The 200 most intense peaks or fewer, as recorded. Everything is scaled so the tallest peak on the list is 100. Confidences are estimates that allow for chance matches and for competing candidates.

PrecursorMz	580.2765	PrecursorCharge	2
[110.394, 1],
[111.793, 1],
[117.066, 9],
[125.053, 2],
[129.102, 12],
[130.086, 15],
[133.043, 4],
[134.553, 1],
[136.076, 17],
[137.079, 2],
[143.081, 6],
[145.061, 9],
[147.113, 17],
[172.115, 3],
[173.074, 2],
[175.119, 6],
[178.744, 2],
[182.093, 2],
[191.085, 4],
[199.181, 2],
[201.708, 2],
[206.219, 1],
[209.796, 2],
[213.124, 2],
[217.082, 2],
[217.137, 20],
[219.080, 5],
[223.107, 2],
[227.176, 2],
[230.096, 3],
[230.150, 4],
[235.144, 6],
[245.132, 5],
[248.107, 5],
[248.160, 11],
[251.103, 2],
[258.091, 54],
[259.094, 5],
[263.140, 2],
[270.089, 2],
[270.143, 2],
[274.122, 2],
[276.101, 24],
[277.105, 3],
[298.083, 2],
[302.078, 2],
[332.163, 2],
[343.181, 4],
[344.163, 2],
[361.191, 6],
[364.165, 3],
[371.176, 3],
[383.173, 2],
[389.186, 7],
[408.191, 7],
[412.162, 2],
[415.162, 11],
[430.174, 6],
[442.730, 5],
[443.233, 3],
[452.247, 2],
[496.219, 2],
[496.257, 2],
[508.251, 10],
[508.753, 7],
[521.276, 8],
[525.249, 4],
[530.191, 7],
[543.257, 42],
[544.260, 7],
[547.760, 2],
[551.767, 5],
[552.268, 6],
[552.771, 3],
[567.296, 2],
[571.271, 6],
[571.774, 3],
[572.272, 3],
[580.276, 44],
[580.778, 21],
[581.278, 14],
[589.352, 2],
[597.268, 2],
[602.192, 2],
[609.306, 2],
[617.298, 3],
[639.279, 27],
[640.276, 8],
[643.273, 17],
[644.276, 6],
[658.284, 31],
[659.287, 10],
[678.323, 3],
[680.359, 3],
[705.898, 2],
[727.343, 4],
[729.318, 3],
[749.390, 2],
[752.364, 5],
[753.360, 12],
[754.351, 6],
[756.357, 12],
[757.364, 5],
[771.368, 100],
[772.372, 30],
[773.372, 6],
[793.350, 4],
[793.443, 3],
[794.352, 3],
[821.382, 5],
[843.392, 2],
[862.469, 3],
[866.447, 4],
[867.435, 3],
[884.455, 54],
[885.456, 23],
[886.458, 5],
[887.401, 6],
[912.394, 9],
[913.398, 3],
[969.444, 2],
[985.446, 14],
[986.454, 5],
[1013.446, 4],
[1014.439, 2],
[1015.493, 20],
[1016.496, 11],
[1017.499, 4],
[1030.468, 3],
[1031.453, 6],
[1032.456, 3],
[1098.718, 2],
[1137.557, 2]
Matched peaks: a(2) (117.066); y(1)-H2O (129.102); y(1)-NH3 (130.086); C(cam) immonium (133.043); b(2) (145.061); y(1) (147.113); int. SM-CO (191.085); int. IL-CO (199.181); int. MI-CO (217.137); int. SM (219.080); int. LD[Cation:Na]-CO (223.107); int. IL (227.176); y(2)-H2O (230.150); int. MI (245.132); a(3) (248.107); y(2) (248.160); int. LD[Cation:Na] (251.103); b(3)-H2O (258.091); b(3)-H2O isotope (259.094); int. IC[Carbamidomethyl] (274.122); b(3) (276.101); b(3) isotope (277.105); int. SMI (332.163); a(4) (361.191); b(4)-H2O (371.176); b(4) (389.186); y(3) (408.191); y(7)++ (442.730); y(7)++ isotope (443.233); y(8)++ (508.251); y(8)++ isotope (508.753); y(4) (521.276); y(9)-NH3++ (543.257); y(9)++ (551.767); y(9)++ isotope (552.268); y(9)++ 2nd isotope (552.771); parent-H2O++ (571.271); parent-H2O++ isotope (571.774); parent-H2O++ 2nd isotope (572.272); parent++ (580.276); parent++ isotope (580.778); parent++ 2nd isotope (581.278); b(6) (639.279); b(6) isotope (640.276); y(5) (658.284); y(5) isotope (659.287); b(7) (752.364); y(6)-H2O (753.360); y(6) (771.368); y(6) isotope (772.372); y(6) 2nd isotope (773.372); y(7)-H2O (866.447); y(7)-NH3 (867.435); y(7) (884.455); y(7) isotope (885.456); y(7) 2nd isotope (886.458); b(8) (912.394); b(8) isotope (913.398); a(9) (985.446); a(9) isotope (986.454); b(9) (1013.446); y(8) (1015.493); y(8) isotope (1016.496); y(8) 2nd isotope (1017.499)
Sequence: GSMILDIC[Carbamidomethyl]TK + a sodium ion in place of a proton (+21.982 Da) (site open) [strong, 90%]
Taxon: Bos taurus; Measured neutral mass: 1158.538 Da

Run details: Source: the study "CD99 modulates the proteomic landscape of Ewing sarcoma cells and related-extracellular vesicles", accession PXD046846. The sample derives from Homo sapiens. Sample details: strain: TC-71; material: extracellular vesicles from cell culture medium; health: Ewing sarcoma; medium: IMDM with 10% vesicle-depleted fetal bovine serum; time: 24 h conditioning; extract: RIPA lysate, tryptic digest. Proteolysis: trypsin. Which instrument? Q Exactive.